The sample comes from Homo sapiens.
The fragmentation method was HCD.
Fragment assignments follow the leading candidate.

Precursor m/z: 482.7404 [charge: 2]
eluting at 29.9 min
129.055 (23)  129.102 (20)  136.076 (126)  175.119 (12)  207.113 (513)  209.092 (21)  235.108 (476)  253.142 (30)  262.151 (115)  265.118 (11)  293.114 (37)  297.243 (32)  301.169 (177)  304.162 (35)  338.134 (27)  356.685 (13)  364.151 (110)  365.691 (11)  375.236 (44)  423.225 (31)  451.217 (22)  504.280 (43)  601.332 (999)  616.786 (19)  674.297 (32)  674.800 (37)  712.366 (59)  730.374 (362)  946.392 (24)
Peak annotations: 175.119 y1, 262.151 y2, 375.236 y3, 504.280 y4, 601.332 y5, 301.169 y5^2+, 730.374 y6, 365.691 y6^2+, 235.108 b2, 364.151 b3, 712.366 y6-H2O, 356.685 y6-H2O^2+, 207.113 a2, 265.118 internal YE-CO, 293.114 internal YE, 136.076 Y immonium
Likeliest peptide: AYEPEISR, 99%
Precursor error: +0.1 ppm
Protein's organism: Homo sapiens
Measured neutral mass: 963.466 Da